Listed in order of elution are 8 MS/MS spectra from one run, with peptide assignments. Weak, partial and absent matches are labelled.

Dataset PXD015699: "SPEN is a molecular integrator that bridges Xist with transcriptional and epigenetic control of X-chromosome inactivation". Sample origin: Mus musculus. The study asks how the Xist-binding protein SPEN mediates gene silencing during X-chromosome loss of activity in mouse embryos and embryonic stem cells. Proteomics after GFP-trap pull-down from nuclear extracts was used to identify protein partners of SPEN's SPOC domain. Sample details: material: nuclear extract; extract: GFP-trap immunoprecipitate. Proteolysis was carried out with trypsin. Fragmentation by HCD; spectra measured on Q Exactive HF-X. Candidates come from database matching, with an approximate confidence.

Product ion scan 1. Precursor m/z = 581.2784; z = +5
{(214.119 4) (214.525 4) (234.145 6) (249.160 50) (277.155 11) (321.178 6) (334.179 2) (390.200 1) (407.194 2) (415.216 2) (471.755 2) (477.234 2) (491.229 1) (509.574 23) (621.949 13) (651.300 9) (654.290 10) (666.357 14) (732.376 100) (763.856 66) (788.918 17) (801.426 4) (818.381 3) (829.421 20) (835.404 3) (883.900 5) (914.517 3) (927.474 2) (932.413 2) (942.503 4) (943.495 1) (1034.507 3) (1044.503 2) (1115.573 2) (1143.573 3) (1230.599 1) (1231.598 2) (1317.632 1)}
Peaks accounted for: 829.421: b7, 666.357: b6, 621.949: y18^3, 654.290: y19^3, 883.900: y17^2, 801.426: a7, 942.503: b8, 914.517: a8, 471.755: b8^2, 932.413: y18^2, 415.216: b7^2, 477.234: y5, 390.200: y4
Best hit: RPPSDLYLPPPDHGTPARGS(ph)PHSEGGK
Certainty: more likely than not, 75%
Other candidates: RPPSDLYLPPPDHGT(ph)PARGSPHSEGGK (less likely, 10%)
Protein match: Nuclear receptor corepressor 2 (Ncor2, Q9WU42)
Species: Mus musculus

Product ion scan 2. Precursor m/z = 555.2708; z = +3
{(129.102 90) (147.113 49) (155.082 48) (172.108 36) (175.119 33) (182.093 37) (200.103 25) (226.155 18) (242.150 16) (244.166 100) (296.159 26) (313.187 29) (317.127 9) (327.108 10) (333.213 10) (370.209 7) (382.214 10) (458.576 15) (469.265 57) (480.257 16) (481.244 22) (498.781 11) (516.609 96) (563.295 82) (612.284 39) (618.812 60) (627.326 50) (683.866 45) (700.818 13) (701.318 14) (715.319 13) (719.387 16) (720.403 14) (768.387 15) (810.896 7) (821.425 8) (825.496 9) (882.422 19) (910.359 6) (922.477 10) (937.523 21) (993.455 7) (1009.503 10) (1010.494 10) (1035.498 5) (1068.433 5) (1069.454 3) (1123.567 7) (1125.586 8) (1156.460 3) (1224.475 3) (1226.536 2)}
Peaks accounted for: 244.166: y2, 129.102: y1-H2O, 563.295: y11-H3PO4^2, 618.812: b12-NH3^2, 469.265: y9-H3PO4^2, 627.326: b12^2, 147.113: y1, 683.866: y13-H3PO4^2, 612.284: y11^2, 182.093: b2-H2O, 172.108: a2, 313.187: b3, 296.159: b3-NH3, 200.103: b2, 481.244: b5-NH3, 937.523: y9-H3PO4, 226.155: y2-H2O, 719.387: y14-H3PO4^2, 242.150: int(LQ), 480.257: b5-H2O, 317.127: int(QGM), 1125.586: y11-H3PO4, 370.209: y4-H3PO4, 1035.498: y9
Best hit: QALQGMPVRNTGS(ph)PK
Certainty: more likely than not, 65%
Other candidates: QALQGMPVRNT(ph)GSPK (less likely, 20%)
Protein match: Metastasis-associated protein MTA3 (Mta3, Q924K8)
Species: Mus musculus

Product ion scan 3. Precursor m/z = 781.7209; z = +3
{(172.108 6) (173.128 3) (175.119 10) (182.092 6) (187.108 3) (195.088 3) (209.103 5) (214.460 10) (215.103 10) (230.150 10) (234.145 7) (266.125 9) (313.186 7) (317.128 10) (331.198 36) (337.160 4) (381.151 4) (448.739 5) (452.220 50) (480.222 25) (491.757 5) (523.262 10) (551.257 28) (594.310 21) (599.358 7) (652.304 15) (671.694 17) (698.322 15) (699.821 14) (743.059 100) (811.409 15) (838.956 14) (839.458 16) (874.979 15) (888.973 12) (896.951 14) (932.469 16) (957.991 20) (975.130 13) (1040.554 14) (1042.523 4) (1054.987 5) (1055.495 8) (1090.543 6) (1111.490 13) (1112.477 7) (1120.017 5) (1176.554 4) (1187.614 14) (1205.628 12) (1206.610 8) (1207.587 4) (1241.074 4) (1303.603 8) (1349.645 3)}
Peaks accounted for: 331.198: y3, 551.257: b6, 480.222: b5, 957.991: b19-H3PO4^2, 932.469: y17^2, 698.322: b7, 652.304: y12^2, 811.409: b8, 1040.554: b10, 896.951: y16^2, 1205.628: y12-H3PO4, 215.103: b2, 523.262: a6, 266.125: int(AGH), 1303.603: y12, 313.186: y3-H2O, 234.145: y2, 337.160: int(AGHA), 381.151: int(DAGH), 187.108: a2
Best hit: VDAGHAFLTKPPAREPASS(ph)PSK
Certainty: more likely than not, 80%
Other candidates: VDAGHAFLTKPPAREPAS(ph)SPSK (less likely, 10%)
Protein match: Nuclear receptor corepressor 2 (Ncor2, Q9WU42)
Species: Mus musculus

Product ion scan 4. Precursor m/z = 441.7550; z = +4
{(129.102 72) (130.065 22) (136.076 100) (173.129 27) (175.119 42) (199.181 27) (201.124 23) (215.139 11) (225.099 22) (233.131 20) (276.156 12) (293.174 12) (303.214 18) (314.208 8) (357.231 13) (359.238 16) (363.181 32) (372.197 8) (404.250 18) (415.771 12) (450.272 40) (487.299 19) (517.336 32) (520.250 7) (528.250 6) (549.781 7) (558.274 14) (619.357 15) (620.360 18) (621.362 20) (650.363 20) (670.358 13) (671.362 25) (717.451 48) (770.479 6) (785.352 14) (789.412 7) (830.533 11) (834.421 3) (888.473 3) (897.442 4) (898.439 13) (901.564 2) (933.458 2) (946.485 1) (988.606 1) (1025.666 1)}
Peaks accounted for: 136.076: Imm-Y, 129.102: y1-H2O, 717.451: y6, 450.272: b4-H2O, 517.336: y4, 671.362: b6-H2O 13C, 404.250: y3, 670.358: b6-H2O, 415.771: y7^2, 276.156: y2, 830.533: y7, 215.139: a2, 314.208: int(ISI), 901.564: y8, 933.458: b9, 988.606: y9
Best hit: ELKPYGSSAISILKEK picked at isotope +1
Certainty: highly likely, 90%
PTMs: none
Elemental formula: C80H135N19O25
Theoretical neutral mass: 1761.9877 Da
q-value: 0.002
Protein match: Ankyrin repeat domain-containing protein 11 (Ankrd11, E9Q4F7)
Species: Mus musculus

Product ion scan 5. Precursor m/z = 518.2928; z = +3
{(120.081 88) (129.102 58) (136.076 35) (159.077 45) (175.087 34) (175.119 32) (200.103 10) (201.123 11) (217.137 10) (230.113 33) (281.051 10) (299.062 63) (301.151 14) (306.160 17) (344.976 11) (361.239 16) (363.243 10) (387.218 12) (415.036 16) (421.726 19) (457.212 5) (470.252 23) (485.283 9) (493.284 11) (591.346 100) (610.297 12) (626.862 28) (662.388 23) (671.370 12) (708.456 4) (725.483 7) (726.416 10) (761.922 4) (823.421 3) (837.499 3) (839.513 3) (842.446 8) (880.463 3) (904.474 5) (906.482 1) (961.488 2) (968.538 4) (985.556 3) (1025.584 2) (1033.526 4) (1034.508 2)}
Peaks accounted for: 591.346: y10^2, 159.077: b2, 230.113: b3, 175.119: y1, 626.862: y11^2, 662.388: y12^2, 301.151: b4, 493.284: y8^2, 363.243: y6^2, 726.416: y14^2, 200.103: int(GAA), 725.483: y6, 457.212: int(PVME), 968.538: y8-NH3, 708.456: y6-NH3, 837.499: y7-NH3, 985.556: y8
Best hit: TGAAAPVMEPILR(me)GR
Certainty: more likely than not, 80%

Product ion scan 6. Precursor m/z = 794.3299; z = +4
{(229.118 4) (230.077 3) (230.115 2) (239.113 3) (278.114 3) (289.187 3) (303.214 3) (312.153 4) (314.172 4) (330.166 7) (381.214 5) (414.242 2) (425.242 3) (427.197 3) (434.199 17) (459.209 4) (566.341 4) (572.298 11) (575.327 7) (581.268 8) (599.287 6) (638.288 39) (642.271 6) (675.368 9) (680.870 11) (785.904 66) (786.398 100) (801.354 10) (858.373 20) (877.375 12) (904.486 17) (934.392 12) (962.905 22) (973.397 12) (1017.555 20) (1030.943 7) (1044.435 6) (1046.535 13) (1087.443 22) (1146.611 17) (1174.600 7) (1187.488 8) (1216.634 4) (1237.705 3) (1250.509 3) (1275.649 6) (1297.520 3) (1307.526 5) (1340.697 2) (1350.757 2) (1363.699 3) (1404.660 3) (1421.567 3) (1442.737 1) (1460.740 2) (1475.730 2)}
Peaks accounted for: none
Best hit: unknown

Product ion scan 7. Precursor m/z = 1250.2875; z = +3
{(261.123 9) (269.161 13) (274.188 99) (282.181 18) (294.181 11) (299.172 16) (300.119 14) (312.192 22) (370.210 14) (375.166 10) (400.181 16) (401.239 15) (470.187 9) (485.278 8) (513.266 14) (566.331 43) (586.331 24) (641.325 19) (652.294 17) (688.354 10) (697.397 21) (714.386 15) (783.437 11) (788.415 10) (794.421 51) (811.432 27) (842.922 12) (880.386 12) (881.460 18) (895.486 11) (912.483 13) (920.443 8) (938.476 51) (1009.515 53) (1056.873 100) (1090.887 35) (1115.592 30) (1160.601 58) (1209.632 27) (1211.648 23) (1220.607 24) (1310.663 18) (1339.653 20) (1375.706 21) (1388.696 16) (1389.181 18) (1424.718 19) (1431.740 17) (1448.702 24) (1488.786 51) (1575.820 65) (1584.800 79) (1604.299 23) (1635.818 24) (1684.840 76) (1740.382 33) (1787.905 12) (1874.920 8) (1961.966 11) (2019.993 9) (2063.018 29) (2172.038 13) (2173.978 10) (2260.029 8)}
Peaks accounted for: 1684.840: y16, 1575.820: b14, 1009.515: y10, 938.476: y9, 1488.786: b13, 566.331: y5, 1115.592: b10, 2063.018: b19, 1209.632: y12, 1375.706: b12, 697.397: b6, 1424.718: y14, 881.460: y8, 299.172: b3, 370.210: y3, 300.119: int(SPD), 269.161: y2, 2172.038: y21, 1787.905: b16, 842.922: y16^2, 1961.966: b18, 375.166: int(PYN), 788.415: b14^2, 688.354: b12^2, 1874.920: b17
Best hit: LQGELRPSFSPYLSPDSSTPYNTSLAGAPM(ox)PVTHL picked at isotope +2
Certainty: almost certain, 98%
PTMs: oxidation on M30
Elemental formula: C167H256N42O54S
Theoretical neutral mass: 3745.8298 Da
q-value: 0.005

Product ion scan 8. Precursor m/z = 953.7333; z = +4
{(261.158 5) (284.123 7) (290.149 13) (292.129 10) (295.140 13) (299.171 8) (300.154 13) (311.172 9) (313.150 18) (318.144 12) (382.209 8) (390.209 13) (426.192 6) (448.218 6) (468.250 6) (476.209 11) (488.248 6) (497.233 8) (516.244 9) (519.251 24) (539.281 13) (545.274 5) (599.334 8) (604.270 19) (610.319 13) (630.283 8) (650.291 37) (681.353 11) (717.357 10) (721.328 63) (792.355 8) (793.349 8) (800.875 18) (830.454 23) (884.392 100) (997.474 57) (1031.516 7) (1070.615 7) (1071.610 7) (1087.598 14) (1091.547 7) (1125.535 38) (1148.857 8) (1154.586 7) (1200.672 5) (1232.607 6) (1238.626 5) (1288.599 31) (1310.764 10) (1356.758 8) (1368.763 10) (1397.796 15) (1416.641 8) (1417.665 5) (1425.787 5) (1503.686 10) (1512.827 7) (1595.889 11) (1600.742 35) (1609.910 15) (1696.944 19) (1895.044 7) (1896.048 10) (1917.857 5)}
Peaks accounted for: 884.392: y7, 721.328: y6, 997.474: y8, 1125.535: y9, 650.291: y5, 1600.742: y13, 1288.599: y10, 519.251: y4, 1696.944: b16, 604.270: int(PSQYQ), 800.875: y13^2, 313.150: int(PSQ), 1609.910: b15, 300.154: b3, 390.209: y3, 610.319: b7, 539.281: b6, 295.140: int(PSQ-H2O), 318.144: int(PGY), 681.353: b8, 1503.686: y12, 717.357: int(PSQYQL), 292.129: int(QY), 1368.763: b13, 1896.048: b18 13C, 516.244: int(PTPGY), 311.172: int(PAAA), 382.209: int(PAAAA), 792.355: y13-NH3^2, 630.283: int(PGYPSQ), 1895.044: b18, 284.123: int(DPA), 545.274: int(PAAAAY)
Best hit: ALDPAAAAYLLQR(me)QLSPTPGYPSQYQLYAMENTR
Certainty: more likely than not, 80%